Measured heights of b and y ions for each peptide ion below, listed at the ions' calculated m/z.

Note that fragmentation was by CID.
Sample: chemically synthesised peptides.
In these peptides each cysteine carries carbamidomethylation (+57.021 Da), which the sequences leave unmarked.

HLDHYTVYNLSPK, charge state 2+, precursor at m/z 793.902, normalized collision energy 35
(244.166,22%) <y2> / (251.150,26%) <b2> / (331.198,17%) <y3> / (366.177,35%) <b3> / (444.282,4%) <y4> / (503.236,17%) <b4> / (515.243,4%) <b8^2+> / (542.787,13%) <y9^2+>
(558.325,17%) <y5> / (572.265,26%) <b9^2+> / (611.317,17%) <y10^2+> / (628.807,13%) <b10^2+> / (666.299,35%) <b5> / (668.830,17%) <y11^2+> / (672.323,26%) <b11^2+> / (721.388,48%) <y6>
(725.372,57%) <y12^2+> / (767.347,26%) <b6> / (820.456,17%) <y7> / (866.416,22%) <b7> / (921.504,48%) <y8> / (1029.479,22%) <b8> / (1084.567,48%) <y9> / (1143.522,13%) <b9>
(1221.626,100%) <y10> / (1256.606,39%) <b10> / (1336.653,96%) <y11> / (1343.638,61%) <b11> / (1440.691,13%) <b12> / (1449.737,4%) <y12>

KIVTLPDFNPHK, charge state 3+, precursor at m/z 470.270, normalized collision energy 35
(147.113,4%) <y1> / (221.655,1%) <b4^2+> / (242.186,3%) <b2> / (248.137,1%) <y4^2+> / (284.172,3%) <y2> / (321.672,61%) <y5^2+> / (326.723,2%) <b6^2+> / (341.255,4%) <b3>
(381.224,20%) <y3> / (384.237,4%) <b7^2+> / (427.711,100%) <y7^2+> / (442.302,19%) <b4> / (457.771,8%) <b8^2+> / (484.253,8%) <y8^2+> / (495.267,6%) <y4> / (534.777,13%) <y9^2+>
(555.386,41%) <b5> / (584.311,53%) <y10^2+> / (631.848,17%) <b11^2+> / (640.854,49%) <y11^2+> / (642.336,19%) <y5> / (652.439,2%) <b6> / (757.363,10%) <y6> / (767.466,25%) <b7>
(854.416,36%) <y7> / (914.535,2%) <b8> / (967.500,3%) <y8> / (1068.547,5%) <y9>

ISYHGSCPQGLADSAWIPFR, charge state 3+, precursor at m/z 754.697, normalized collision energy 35
(322.187,2%) <y2> / (359.705,1%) <y5^2+> / (395.224,2%) <y6^2+> / (403.169,1%) <b7^2+> / (419.240,61%) <y3> / (438.740,6%) <y7^2+> / (451.695,2%) <b8^2+> / (496.253,3%) <y8^2+>
(501.246,3%) <b4> / (515.724,4%) <b9^2+> / (531.772,3%) <y9^2+> / (532.324,39%) <y4> / (544.235,13%) <b10^2+> / (558.267,6%) <b5> / (588.314,3%) <y10^2+> / (600.777,17%) <b11^2+>
(616.825,4%) <y11^2+> / (636.296,26%) <b12^2+> / (645.299,6%) <b6> / (680.854,11%) <y12^2+> / (693.809,26%) <b13^2+> / (718.404,67%) <y5> / (729.380,17%) <y13^2+> / (737.325,50%) <b14^2+>
(772.844,38%) <b15^2+> / (789.441,17%) <y6> / (805.330,21%) <b7> / (809.396,5%) <y14^2+> / (852.912,8%) <y15^2+> / (865.883,30%) <b16^2+> / (876.473,19%) <y7> / (881.422,6%) <y16^2+>
(902.383,15%) <b8> / (922.425,100%) <b17^2+> / (970.952,5%) <b18^2+> / (991.500,22%) <y8> / (1030.441,6%) <b9> / (1031.484,6%) <y18^2+> / (1044.486,7%) <b19^2+> / (1062.537,15%) <y9>
(1075.000,2%) <y19^2+> / (1087.463,5%) <b10> / (1175.621,4%) <y10> / (1200.547,4%) <b11> / (1232.642,6%) <y11> / (1271.584,1%) <b12> / (1386.611,3%) <b13>

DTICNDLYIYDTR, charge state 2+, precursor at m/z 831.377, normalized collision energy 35
(276.167,29%) <y2> / (330.166,1%) <b3> / (391.194,25%) <y3> / (472.248,3%) <y7^2+> / (490.197,6%) <b4> / (554.257,87%) <y4> / (604.240,4%) <b5> / (667.341,100%) <y5>
(719.266,11%) <b6> / (723.340,42%) <y11^2+> / (773.864,4%) <y12^2+> / (943.488,20%) <y7> / (995.414,29%) <b8> / (1058.515,13%) <y8> / (1108.498,40%) <b9> / (1172.558,32%) <y9>
(1271.561,16%) <b10> / (1332.589,34%) <y10> / (1386.588,9%) <b11> / (1487.636,3%) <b12>